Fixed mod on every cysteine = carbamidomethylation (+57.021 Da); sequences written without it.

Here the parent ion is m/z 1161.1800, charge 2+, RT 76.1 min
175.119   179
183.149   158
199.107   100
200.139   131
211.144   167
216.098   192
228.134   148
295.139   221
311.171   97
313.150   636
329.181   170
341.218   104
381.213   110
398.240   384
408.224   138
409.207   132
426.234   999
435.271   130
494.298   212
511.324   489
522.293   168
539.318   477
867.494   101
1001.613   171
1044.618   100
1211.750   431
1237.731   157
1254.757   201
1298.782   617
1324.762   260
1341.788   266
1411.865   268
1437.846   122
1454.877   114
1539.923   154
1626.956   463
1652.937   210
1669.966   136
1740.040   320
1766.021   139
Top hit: LPTNILSQISPLPVLK[Carbamyl]EIFR 30%
Labelled peaks:
175.119,y1
435.271,y3
1044.618,y8
1254.757,y10
1341.788,y11
1454.877,y12
1669.966,y14
211.144,b2
426.234,b4
539.318,b5
867.494,b8
1237.731,y10-NH3
1324.762,y11-NH3
1437.846,y12-NH3
1652.937,y14-NH3
1766.021,y15-NH3
408.224,b4-H2O
409.207,b4-NH3
522.293,b5-NH3
1740.040,b16-H2O
183.149,a2
398.240,a4
511.324,a5
199.107,int PT
200.139,int NI-CO
216.098,int TN
228.134,int NI
295.139,int PTN-H2O
311.171,int TNI-H2O
313.150,int PTN
329.181,int TNI
341.218,int NIL

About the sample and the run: The protease used was trypsin. Which fragmentation method? HCD.